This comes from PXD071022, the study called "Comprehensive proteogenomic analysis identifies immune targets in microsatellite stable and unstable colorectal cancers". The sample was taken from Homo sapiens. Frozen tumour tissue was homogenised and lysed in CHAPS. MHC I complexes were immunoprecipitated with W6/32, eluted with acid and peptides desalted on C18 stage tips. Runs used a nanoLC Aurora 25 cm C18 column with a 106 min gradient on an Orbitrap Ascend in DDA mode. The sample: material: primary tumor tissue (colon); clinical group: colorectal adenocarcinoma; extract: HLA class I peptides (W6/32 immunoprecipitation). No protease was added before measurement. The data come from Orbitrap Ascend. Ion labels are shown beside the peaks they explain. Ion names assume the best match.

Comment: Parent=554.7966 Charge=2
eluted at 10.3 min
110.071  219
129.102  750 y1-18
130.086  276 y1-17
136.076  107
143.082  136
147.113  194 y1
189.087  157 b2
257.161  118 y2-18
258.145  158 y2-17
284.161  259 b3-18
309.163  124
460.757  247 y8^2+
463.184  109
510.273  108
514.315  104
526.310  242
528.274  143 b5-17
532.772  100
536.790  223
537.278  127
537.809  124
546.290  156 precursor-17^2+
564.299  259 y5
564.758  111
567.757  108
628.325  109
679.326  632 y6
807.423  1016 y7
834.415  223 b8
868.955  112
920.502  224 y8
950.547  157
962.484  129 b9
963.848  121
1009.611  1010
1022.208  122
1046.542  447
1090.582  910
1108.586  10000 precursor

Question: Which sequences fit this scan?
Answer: STIKDSTTQK (0.99)

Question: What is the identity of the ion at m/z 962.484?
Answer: m/z 962.484 is b9: the first 9 residues (STIKDSTTQ), charge 1+.